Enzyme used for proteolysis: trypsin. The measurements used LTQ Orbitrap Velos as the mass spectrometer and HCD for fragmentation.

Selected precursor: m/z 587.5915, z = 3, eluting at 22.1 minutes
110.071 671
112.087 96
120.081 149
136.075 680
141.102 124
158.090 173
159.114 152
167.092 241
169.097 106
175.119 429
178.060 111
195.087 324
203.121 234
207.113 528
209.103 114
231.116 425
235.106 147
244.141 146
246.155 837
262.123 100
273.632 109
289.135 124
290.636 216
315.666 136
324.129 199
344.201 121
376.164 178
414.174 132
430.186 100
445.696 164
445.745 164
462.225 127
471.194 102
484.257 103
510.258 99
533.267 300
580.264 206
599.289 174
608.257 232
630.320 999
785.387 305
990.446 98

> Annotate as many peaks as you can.
m/z 175.119: y1+ +R
m/z 246.155: y2+ +A
m/z 462.225: y4+ +TD
m/z 533.267: y5+ +A
m/z 630.320: y6+ +P
m/z 315.666: y6++
m/z 990.446: y10+
m/z 195.087: b2+ +GH
m/z 324.129: b3+ +E
m/z 471.194: b4+ +F
m/z 608.257: b5+ +H
m/z 158.090: y1-NH3+
m/z 167.092: a2+
m/z 580.264: a5+
m/z 141.102: internal PA-CO
m/z 169.097: internal PA
m/z 414.174: internal HEF
m/z 110.071: immonium H
m/z 112.087: immonium R-NH3
m/z 120.081: immonium F
m/z 136.075: immonium Y

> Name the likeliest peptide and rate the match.
  GHEFHYSSADPATDAR	99%

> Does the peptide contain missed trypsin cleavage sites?
Missed cleavages: none.

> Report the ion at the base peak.
Ion y6+ is the peak at m/z 630.320: the last 6 residues (PATDAR), charge 1+.

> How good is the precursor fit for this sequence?
theoretical_mz=587.5923; error=-1.3 ppm.